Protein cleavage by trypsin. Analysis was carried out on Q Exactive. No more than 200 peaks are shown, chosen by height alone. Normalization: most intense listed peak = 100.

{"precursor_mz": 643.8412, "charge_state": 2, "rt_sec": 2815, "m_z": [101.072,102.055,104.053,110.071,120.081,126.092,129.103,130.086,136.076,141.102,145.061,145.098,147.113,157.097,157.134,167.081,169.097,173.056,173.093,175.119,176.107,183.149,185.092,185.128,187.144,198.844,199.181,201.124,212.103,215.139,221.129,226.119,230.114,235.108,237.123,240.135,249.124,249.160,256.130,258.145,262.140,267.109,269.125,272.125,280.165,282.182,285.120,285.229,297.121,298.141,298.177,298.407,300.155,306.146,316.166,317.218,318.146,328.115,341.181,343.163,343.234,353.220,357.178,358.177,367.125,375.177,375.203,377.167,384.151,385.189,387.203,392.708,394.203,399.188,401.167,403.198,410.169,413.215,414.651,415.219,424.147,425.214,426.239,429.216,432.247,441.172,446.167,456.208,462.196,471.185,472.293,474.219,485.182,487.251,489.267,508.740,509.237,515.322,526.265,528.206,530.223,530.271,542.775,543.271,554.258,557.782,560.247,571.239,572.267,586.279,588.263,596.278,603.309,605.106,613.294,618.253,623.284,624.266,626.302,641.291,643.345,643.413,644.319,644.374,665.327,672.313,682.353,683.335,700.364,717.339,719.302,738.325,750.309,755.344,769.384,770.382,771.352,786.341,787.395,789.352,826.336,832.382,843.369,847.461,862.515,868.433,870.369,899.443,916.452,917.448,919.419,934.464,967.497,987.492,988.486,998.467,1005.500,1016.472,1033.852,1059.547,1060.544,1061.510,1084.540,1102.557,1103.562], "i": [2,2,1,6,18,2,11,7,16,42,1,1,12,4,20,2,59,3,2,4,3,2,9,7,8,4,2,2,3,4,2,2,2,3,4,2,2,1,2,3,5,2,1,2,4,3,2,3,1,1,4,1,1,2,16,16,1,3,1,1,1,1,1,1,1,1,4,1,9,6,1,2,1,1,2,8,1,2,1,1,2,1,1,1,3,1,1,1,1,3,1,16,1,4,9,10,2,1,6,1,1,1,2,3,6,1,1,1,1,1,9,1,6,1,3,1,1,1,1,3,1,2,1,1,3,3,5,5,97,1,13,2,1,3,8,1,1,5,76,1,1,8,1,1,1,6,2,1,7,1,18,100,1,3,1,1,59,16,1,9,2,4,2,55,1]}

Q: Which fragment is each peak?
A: 147.113 is y1 +K | 317.218 is y3 +GI | 432.247 is y4 +D | 489.267 is y5 +G | 603.309 is y6 +N | 700.364 is y7 +P | 787.395 is y8 +S | 394.203 is y8 2+ | 934.464 is y9 +F | 1005.500 is y10 +A | 1102.557 is y11 +P | 185.128 is b2 +AL | 282.182 is b3 +P | 353.220 is b4 +A | 129.103 is y1-H2O | 130.086 is y1-NH3 | 415.219 is y4-NH3 | 586.279 is y6-NH3 | 682.353 is y7-H2O | 683.335 is y7-NH3 | 769.384 is y8-H2O | 916.452 is y9-H2O | 987.492 is y10-H2O | 1084.540 is y11-H2O | 542.775 is y11-H2O 2+ | 543.271 is y11-NH3 2+ | 157.134 is a2 | 141.102 is int(PA-CO) | 145.061 is int(GD-CO) | 157.097 is int(SP-CO) | 167.081 is int(SP-H2O) | 169.097 is int(PA) | 173.056 is int(GD) | 185.092 is int(SP) | 212.103 is int(PN) | 235.108 is int(FS) | 269.125 is int(PNG) | 306.146 is int(AFS) | 316.166 is int(PAF) | 343.163 is int(GDGI) | 384.151 is int(PNGD) | 403.198 is int(PAFS) | 441.172 is int(PNGDG) | 554.258 is int(PNGDGI) | 120.081 is imm F | 770.382 is y8-H2O M+1 | 917.448 is y9-H2O M+1 | 1103.562 is y11 M+1

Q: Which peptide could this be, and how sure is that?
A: ALPAFSPNGDGIK (confidence 99%)